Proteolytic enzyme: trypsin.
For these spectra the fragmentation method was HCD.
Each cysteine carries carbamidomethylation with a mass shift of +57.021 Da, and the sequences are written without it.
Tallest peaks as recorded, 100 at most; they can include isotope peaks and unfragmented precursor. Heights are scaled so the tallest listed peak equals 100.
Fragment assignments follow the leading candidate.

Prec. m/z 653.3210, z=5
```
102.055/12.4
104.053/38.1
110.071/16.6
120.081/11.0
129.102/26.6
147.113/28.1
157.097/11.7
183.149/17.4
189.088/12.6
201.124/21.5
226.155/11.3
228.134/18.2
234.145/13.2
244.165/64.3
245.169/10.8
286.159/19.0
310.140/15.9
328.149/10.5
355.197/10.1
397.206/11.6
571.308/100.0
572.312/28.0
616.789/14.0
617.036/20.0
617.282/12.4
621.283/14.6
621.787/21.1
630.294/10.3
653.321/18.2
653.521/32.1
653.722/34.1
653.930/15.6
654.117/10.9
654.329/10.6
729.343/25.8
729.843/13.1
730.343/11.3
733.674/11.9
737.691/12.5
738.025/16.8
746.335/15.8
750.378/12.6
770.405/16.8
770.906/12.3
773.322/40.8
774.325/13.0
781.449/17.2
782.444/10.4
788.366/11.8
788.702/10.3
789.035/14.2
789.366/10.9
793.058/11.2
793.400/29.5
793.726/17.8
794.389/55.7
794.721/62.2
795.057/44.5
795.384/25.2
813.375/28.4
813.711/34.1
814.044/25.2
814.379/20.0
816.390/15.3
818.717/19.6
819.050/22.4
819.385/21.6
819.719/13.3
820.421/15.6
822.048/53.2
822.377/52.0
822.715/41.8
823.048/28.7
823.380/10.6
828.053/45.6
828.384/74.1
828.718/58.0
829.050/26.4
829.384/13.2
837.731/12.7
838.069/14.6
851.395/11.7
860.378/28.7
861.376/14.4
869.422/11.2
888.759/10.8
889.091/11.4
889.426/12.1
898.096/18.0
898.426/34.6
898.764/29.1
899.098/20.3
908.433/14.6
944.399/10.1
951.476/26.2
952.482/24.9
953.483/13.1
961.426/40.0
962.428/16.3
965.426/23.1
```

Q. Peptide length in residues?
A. 28 amino acid residues.

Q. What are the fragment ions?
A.
- 102.055: E immonium
- 104.053: M immonium
- 110.071: H immonium
- 129.102: y1-H2O
- 147.113: y1
- 226.155: y2-H2O
- 244.165: y2
- 245.169: y2 M+1
- 286.159: y5++
- 310.140: int PTE-H2O
- 328.149: int PTE
- 355.197: y3-H2O
- 571.308: y5
- 572.312: y5 M+1
- 653.321: p^5
- 653.521: p^5 M+1
- 653.722: p^5 M+2
- 729.343: b12++
- 729.843: b12++ M+1
- 730.343: b12++ M+2
- 770.405: y14++
- 770.906: y14++ M+1
- 773.322: b6
- 774.325: b6 M+1
- 781.449: y7
- 793.058: y21+++
- 828.053: b21+++
- 828.384: b21+++ M+1
- 828.718: b21+++ M+2
- 829.050: b21+++ M+3
- 898.096: b23+++
- 898.426: b23+++ M+1
- 898.764: b23+++ M+2
- 899.098: b23+++ M+3

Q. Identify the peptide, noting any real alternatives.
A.
1. [+42.0106]-MRAQEDLEGRTQHETTRDPSTPLPTEPK - 0.99

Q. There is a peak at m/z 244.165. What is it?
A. The signal at m/z 244.165 is annotated y2: the last 2 residues (PK), charge 1+.

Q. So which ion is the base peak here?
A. The identity of the m/z 571.308 peak is y5: the last 5 residues (PTEPK), charge 1+.

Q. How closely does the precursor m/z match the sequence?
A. The calculated value is m/z 653.3210, and the resulting error is +0.1 ppm.